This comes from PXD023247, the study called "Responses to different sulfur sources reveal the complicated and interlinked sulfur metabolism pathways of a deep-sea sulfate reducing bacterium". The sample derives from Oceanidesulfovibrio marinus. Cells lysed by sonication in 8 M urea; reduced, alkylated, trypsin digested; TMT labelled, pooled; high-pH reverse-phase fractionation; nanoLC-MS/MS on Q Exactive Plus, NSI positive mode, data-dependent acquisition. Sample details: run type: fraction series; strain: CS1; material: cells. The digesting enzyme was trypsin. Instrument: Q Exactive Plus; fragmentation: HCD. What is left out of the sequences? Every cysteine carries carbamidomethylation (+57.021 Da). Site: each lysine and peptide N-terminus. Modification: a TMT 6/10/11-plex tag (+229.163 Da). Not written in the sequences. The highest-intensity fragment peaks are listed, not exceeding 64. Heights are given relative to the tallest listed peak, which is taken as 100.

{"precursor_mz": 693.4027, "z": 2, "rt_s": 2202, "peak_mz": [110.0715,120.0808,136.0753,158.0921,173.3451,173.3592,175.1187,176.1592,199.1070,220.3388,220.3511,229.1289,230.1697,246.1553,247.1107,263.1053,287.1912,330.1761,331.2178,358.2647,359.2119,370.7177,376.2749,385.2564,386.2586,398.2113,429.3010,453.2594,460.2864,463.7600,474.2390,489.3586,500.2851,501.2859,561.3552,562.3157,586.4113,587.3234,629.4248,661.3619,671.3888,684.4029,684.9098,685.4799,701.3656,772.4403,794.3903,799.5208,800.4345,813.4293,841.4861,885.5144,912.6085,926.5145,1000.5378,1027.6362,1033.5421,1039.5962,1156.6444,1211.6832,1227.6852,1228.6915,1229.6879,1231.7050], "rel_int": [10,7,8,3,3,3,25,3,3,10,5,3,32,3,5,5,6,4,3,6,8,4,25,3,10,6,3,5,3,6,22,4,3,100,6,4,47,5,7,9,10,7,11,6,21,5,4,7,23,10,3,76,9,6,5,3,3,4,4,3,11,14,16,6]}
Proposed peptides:
* GVDPTNILTAR (99%)
Intensity explained: 43% | Cleavages seen: 8 of 10 | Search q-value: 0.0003 | Order not shown by the fragments: P4-N6
Fragment ions: 175.1187: y1 +R, 246.1553: y2 +A, 460.2864: y4 +LT, 885.5144: y8, 1000.5378: y9 +D, 287.1912: b1 +G, 386.2586: b2 +V, 501.2859: b3 +D, 813.4293: b6 +PTN, 926.5145: b7 +I, 1039.5962: b8 +L, 1211.6832: b10 +TA, 158.0921: y1-NH3, 229.1289: y2-NH3, 330.1761: y3-NH3, 358.2647: a2, 230.1697: intact tag
Probable co-eluting peptide: EDLNVPLK [z=2] - 376.2749: y1, 474.2390: b2, 489.3586: y2, 586.4113: y3, 587.3234: b3, 685.4799: y4, 701.3656: b4, 799.5208: y5, 800.4345: b5, 912.6085: y6, 1027.6362: y7